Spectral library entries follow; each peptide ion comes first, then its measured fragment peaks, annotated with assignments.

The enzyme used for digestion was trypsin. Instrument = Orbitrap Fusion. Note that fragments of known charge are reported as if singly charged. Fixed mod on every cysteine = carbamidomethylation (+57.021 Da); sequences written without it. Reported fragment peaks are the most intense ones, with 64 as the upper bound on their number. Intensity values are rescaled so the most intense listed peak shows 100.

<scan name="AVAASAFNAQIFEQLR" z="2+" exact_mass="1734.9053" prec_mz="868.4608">
<mz_values>120.081 135.101 136.076 143.118 159.077 159.091 168.677 171.114 175.119 178.053 179.882 197.128 212.103 230.113 242.150 300.170 302.414 311.171 382.211 416.262 531.981 692.369 805.444 933.524 971.953 1004.547 1005.571 1018.563 1118.579 1153.504 1265.653 1336.697 1423.732 1495.746</mz_values>
<intensity_values>32 20 19 64 14 24 22 96 57 28 13 25 28 19 100 17 83 34 49 27 21 65 33 41 18 45 20 17 93 15 64 45 49 23</intensity_values>
<ann>"imm(F)" "" "" "a2" "internal AS" "" "" "b2" "y1" "" "" "" "internal AAS-H2O" "internal AAS" "b3" "" "" "" "b5-H2O" "y3" "" "y5" "y6" "y7" "" "y8" "" "" "y9" "" "y10" "y11" "y12" ""</ann>
</scan>
Match confidence: 0.99

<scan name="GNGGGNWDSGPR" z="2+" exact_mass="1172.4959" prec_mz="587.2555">
<mz_values>127.050 129.102 130.066 147.112 159.092 172.072 175.119 178.054 187.144 193.094 206.486 210.025 247.107 259.784 261.123 272.171 293.414 302.372 329.191 416.226 531.250 717.328 810.387 936.091 958.507 1002.451 1035.792</mz_values>
<intensity_values>44 26 34 23 27 52 34 52 100 17 27 52 54 19 17 36 19 19 59 88 79 43 20 22 34 32 20</intensity_values>
<ann>"" "" "" "" "imm(W)" "b2" "y1" "" "" "" "" "" "" "" "" "y2" "" "" "y3" "y4" "y5" "y6" "" "" "" "y10" ""</ann>
</scan>
Match confidence: 0.99